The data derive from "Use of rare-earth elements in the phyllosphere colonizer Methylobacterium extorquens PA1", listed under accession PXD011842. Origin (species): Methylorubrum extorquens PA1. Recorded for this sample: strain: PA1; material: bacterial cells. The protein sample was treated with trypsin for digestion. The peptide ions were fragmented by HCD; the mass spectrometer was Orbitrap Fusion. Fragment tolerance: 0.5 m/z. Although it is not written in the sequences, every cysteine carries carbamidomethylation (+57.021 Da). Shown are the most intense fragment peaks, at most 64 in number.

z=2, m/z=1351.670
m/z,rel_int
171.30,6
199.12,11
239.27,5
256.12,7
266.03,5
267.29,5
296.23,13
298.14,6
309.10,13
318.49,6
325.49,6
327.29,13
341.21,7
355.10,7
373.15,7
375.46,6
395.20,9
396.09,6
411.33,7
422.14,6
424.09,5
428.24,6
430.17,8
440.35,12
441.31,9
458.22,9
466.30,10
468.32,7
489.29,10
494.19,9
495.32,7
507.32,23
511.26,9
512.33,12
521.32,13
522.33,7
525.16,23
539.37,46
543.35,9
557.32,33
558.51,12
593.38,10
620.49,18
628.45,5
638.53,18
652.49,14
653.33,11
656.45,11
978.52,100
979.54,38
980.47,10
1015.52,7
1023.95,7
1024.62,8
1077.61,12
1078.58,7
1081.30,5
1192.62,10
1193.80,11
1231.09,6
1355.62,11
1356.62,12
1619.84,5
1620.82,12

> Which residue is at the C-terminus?
R (arginine).

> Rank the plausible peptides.
VVVGSTLPSSGVTYYDVPNDYNVTR (99%)

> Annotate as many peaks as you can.
171.30 is a2, 199.12 is b2, 298.14 is b3, 327.29 is a4, 375.46 is y3, 489.29 is y4, 543.35 is b6, 628.45 is a7, 638.53 is b7-H2O, 652.49 is y5, 656.45 is b7, 978.52 is y8, 979.54 is y8 iso1, 1023.95 is y18²⁺, 1077.61 is y9, 1078.58 is y9 iso1, 1192.62 is y10, 1355.62 is y11, 1356.62 is y11 iso1, 1619.84 is y13

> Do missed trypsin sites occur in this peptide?
Count: 0.

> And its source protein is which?
DUF1236 domain-containing protein (BK022_06895, A0A1S1P7H2), residues 88 to 112.